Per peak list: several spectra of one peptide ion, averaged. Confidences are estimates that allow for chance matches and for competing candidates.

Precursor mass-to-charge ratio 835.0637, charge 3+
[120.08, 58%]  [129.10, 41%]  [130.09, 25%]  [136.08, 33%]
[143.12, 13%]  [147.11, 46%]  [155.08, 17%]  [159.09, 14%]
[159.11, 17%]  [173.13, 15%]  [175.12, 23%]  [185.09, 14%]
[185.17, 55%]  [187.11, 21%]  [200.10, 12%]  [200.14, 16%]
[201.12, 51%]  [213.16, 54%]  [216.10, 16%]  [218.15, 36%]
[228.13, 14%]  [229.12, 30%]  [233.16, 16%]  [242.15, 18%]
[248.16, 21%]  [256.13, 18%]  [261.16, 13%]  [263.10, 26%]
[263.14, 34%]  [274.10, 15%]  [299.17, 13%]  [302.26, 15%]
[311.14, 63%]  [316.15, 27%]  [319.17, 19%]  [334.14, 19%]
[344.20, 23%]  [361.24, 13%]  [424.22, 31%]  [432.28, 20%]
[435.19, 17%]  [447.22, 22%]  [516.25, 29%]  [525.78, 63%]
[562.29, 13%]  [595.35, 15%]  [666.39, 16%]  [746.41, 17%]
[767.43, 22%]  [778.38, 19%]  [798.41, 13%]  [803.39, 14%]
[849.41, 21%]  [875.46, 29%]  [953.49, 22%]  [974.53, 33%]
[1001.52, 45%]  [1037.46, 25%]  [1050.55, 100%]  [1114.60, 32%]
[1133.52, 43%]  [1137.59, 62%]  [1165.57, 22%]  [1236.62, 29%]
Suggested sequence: IVMM[Oxidation]SSVTGDMVADPGETAYALTK (prob. 0.60); else IVMMSSVTGDM[Oxidation]VADPGETAYALTK (prob. 0.35)
The site of the modification is ambiguous.
Organism: Escherichia coli
Peak labels for the leading candidate: 1050.55: y10, 525.78: y10(2+), 185.17: a2, 213.16: b2, 147.11: y1, 129.10: y1-H2O, 136.08: Imm-Y, 1236.62: y12, 1037.46: b10, 130.09: y1-NH3, 344.20: b3, 1165.57: y11, 767.43: y7, 953.49: y9, 248.16: y2, 432.28: y4, 666.39: y6, 595.35: y5, 274.10: internal TGD, 361.24: y3

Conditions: Taxon: Escherichia coli. Fragmentation was carried out by HCD.